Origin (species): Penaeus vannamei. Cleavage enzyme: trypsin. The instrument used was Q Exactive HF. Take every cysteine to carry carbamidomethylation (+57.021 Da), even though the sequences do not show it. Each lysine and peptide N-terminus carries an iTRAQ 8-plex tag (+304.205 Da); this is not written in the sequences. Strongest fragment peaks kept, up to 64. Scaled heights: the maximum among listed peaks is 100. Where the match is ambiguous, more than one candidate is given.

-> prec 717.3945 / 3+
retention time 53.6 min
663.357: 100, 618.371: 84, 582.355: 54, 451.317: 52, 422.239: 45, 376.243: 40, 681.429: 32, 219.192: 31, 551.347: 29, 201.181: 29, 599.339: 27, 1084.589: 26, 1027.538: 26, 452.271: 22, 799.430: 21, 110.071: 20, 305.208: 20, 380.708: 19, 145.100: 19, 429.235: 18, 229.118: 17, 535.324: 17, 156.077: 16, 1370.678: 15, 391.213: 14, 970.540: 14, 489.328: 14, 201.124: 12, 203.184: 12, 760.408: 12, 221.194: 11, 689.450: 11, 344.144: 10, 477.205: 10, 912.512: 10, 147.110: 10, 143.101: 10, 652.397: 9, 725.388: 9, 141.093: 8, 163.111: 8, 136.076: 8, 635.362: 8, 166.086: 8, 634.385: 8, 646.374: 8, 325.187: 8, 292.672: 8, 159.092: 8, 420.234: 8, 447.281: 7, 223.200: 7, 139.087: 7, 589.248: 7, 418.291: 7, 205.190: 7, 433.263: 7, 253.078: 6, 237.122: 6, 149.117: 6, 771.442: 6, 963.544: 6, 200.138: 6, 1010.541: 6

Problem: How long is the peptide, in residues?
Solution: A total of 13 residues.

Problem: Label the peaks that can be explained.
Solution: 582.355: y2 | 451.317: y1 | 681.429: y3 | 551.347: b2 | 1027.538: b6 | 799.430: b4 | 1370.678: b9 | 344.144: DID internal | 912.512: b5 | 652.397: b3 | 634.385: b3-H2O | 963.544: b6-CH4SO | 1010.541: y6

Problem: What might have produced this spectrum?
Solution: FVTM[+15.9949]IDIDDVVMK (confidence 99%)

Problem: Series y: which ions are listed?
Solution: y1, y2, y3 and y6.

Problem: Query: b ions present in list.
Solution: b2, b3, b4, b5, b6 and b9.

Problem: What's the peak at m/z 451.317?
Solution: m/z 451.317: y1, the last residue (K), charge 1+.

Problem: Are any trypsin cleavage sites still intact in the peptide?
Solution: The peptide contains none.